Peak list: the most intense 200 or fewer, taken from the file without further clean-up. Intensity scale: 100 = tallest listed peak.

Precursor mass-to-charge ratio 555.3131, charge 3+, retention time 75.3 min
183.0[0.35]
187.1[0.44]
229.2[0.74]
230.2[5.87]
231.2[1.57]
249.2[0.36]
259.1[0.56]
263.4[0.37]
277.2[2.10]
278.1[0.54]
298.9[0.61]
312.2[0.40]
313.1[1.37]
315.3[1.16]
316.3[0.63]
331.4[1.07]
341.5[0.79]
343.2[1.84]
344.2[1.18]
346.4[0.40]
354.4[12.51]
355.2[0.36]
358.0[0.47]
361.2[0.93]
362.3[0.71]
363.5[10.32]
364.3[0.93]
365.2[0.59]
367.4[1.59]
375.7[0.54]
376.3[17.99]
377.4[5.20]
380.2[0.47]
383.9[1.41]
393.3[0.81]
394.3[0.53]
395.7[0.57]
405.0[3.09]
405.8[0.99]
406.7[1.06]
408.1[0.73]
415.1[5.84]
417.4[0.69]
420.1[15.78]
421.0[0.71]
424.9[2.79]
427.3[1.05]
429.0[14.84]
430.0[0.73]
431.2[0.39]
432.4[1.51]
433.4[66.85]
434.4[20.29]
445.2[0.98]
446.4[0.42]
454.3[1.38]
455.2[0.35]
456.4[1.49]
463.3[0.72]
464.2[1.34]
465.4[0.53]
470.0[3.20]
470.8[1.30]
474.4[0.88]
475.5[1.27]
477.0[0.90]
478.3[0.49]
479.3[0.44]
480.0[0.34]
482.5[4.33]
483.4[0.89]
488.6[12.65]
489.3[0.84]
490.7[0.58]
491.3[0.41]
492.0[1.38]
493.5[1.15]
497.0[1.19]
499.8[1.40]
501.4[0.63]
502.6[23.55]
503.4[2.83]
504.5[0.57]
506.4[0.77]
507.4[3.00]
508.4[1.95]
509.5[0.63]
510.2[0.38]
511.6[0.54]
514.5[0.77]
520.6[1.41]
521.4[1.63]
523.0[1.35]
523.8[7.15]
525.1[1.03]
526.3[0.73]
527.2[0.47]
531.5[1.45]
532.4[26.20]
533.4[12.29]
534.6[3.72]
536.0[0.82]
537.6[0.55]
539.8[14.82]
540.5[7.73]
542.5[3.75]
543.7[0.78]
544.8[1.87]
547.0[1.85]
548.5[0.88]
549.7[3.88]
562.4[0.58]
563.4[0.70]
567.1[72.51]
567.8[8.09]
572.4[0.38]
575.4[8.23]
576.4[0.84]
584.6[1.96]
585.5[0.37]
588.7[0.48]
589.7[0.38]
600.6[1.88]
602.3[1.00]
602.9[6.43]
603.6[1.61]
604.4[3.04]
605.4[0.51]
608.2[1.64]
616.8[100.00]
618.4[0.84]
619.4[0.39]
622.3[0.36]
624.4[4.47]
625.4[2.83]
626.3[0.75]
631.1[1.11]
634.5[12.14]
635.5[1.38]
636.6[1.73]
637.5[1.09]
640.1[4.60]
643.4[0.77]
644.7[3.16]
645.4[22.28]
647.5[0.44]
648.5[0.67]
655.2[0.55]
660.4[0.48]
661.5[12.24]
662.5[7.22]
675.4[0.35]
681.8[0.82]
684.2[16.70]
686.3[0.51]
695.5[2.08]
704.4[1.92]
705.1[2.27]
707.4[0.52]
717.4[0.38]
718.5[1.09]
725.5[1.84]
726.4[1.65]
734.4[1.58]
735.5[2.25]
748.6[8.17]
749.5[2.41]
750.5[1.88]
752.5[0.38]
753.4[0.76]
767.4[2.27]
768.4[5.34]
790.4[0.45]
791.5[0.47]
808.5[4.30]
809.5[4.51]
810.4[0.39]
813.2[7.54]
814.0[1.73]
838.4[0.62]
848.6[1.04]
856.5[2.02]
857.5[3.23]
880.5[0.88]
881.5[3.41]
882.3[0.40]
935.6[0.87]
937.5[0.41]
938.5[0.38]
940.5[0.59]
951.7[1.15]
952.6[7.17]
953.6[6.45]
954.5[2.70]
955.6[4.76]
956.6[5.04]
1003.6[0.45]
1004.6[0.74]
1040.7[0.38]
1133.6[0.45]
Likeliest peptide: (tmt)-SHAVTMFEVGK(tmt)
Estimated confidence: almost certain
Other possibilities: -
Molecular formula: C69[13C]8H124N16[15N]2O20S
Theoretical neutral mass: 1662.9169 Da
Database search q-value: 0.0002
Protein match: Protein FAM91A1 (FAM91A1, Q658Y4)
Residues: 401-411
Observed mass: 1662.917 Da
Residues the ladder does not order: S1-V4
Ion assignments: {"354.4": "b5-H2O++", "363.5": "b5++", "376.3": "y1+", "377.4": "y1+ isotope", "405.0": "y5++", "429.0": "b6++", "433.4": "y2+", "434.4": "y2+ isotope", "502.6": "b7++", "507.4": "b3-H2O+", "532.4": "y3+", "533.4": "y3+ isotope", "567.1": "b8++", "616.8": "b9++", "624.4": "b4+", "661.5": "y4+", "808.5": "y5+", "856.5": "b6+"}

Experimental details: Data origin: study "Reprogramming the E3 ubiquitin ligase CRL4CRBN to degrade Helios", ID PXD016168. In terms of species, the sample is from Homo sapiens. Sample conditions: run type: fraction series; strain: Jurkat; material: cells; health: T-cell acute lymphoblastic leukemia cell line; time: 4 hours; tmt channels: vehicle (DMSO) x3, ALV1 1 µM, ALV2 1 µM; fraction: 23. Enzyme used for proteolysis: trypsin. Precursors were fragmented using CID; instrument: Orbitrap Fusion Lumos. The fragment scans are low resolution (about ±0.5 m/z).